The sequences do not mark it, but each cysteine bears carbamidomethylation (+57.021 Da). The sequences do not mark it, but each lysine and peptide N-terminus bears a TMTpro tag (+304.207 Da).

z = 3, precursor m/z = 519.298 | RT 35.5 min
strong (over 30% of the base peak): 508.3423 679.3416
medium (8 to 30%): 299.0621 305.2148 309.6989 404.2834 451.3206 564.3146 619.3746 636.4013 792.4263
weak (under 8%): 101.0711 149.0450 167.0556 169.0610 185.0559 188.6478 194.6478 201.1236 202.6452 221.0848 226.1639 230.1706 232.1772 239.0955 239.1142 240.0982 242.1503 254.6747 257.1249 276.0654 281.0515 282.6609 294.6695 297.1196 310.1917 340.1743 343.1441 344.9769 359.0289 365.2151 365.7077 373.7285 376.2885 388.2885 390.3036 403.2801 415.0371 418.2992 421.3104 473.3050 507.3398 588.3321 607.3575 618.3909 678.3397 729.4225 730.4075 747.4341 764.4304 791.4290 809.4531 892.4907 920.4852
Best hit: VCDLQQGK
Conf.: almost certain
PTMs: only the fixed ones
Formula: C54[13C]14H116N14[15N]4O20S
Monoisotopic mass: 1554.8685 Da
Intensity explained: 66%
From protein: Myomesin 2 (Myom2, Q14BI5)
Position in protein: 874-881
Species: Mus musculus
Stretches of unproven order: none
Assigned peaks: 451.3206 [y1 +K] | 226.1639 [y1^2+] | 508.3423 [y2 +G] | 254.6747 [y2^2+] | 636.4013 [y3 +Q] | 404.2834 [b1 +V] | 564.3146 [b2 +C] | 679.3416 [b3 +D] | 792.4263 [b4 +L] | 920.4852 [b5 +Q] | 618.3909 [y3-H2O] | 619.3746 [y3-NH3] | 310.1917 [y3-NH3^2+] | 747.4341 [y4-NH3] | 376.2885 [a1] | 764.4304 [a4] | 892.4907 [a5] | 242.1503 [internal-LQ] | 257.1249 [internal-QQ] | 276.0654 [internal-CD] | 101.0711 [imm(Q)] | 305.2148 [whole tag]

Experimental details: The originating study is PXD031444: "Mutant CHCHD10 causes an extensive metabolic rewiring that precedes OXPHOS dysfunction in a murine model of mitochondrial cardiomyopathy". Species of origin: Mus musculus. Recorded for this sample: material: heart. Enzymatic digestion was performed using trypsin. How were the spectra acquired? On Orbitrap Fusion Lumos, using HCD.